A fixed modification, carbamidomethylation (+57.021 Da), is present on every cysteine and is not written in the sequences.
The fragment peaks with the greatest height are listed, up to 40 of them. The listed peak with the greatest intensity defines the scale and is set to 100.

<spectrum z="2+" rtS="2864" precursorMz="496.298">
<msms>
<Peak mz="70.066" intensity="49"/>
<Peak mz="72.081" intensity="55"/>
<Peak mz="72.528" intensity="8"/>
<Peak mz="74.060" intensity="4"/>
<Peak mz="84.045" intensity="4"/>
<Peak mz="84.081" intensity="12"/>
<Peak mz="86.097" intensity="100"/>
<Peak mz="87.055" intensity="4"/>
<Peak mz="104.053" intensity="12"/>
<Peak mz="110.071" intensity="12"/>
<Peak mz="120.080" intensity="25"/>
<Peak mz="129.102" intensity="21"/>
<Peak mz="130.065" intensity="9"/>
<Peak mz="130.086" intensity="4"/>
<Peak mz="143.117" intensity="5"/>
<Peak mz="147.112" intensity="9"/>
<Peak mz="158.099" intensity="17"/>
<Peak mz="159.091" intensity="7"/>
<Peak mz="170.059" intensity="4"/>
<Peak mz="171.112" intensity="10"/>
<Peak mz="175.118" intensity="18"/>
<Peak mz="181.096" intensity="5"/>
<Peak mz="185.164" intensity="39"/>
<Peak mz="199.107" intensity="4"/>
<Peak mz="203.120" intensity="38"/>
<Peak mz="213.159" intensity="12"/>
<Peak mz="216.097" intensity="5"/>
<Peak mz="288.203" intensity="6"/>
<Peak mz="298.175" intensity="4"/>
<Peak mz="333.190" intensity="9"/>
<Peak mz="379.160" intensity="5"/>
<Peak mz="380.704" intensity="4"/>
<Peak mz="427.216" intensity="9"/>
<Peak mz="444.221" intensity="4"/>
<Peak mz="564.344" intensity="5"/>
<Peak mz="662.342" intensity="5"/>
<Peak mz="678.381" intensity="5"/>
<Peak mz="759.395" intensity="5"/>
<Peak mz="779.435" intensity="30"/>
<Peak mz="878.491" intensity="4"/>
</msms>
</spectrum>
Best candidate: IVTNYLIR (very high, 99%)
Modified residues: none
Molecular formula: C46H78N12O12
Explained intensity: 50%
Bonds covered: 6 of 7
Observed mass: 990.581 Da
Fragment matches: 175.118 [y1], 288.203 [y2], 564.344 [y4], 678.381 [y5], 779.435 [y6], 878.491 [y7], 213.159 [b2], 185.164 [a2], 216.097 [internal TN], 379.160 [internal TNY], 72.081 [Imm-V], 74.060 [Imm-T], 86.097 [Imm-L/I], 87.055 [Imm-N]

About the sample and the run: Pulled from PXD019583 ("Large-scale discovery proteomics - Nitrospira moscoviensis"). The analysed material came from Nitrospira moscoviensis. Digested with trypsin. The data come from Q Exactive.